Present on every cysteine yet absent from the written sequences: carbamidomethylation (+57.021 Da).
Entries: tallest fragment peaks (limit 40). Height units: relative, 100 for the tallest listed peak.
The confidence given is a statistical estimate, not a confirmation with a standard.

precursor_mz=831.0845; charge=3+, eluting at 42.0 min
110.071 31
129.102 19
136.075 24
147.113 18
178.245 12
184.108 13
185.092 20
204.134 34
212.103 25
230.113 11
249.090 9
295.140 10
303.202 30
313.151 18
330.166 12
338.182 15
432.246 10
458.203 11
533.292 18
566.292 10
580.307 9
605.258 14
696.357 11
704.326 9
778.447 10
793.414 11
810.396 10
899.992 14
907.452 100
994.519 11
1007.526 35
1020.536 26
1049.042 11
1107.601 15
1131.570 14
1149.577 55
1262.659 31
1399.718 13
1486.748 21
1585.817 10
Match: AGTTM(+15.99)SELVVSHIELPNYTEVGK
Match probability: 0.99
Modifications: oxidation on M5; Error: +0.2 ppm; Matched intensity: 83%; Precursor neutral mass: 2490.232 Da
Marked peaks:
110.071	immonium H
129.102	y(1)-18
136.075	immonium Y
147.113	y(1)
204.134	y(2)
212.103	b(3)-18
230.113	b(3)
249.090	internal TM(+15.99)
303.202	y(3)
313.151	b(4)-18
330.166	internal SEL
338.182	internal SHI
432.246	y(4)
533.292	y(5)
566.292	y(10)-18^2
605.258	internal PNYTE
696.357	y(6)
704.326	internal PNYTEV
793.414	y(14)^2
810.396	y(7)
907.452	y(8)
1007.526	y(18)^2
1020.536	y(9)
1131.570	y(20)^2
1149.577	y(10)
1262.659	y(11)
1399.718	y(12)
1486.748	y(13)
1585.817	y(14)

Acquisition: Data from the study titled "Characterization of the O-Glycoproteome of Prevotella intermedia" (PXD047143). The biological source of the sample is Prevotella intermedia ATCC 25611 = DSM 20706. Sample details: strain: ATCC 25611. Proteins were subjected to digestion with trypsin. Measurements were performed with Orbitrap Fusion Lumos as the instrument.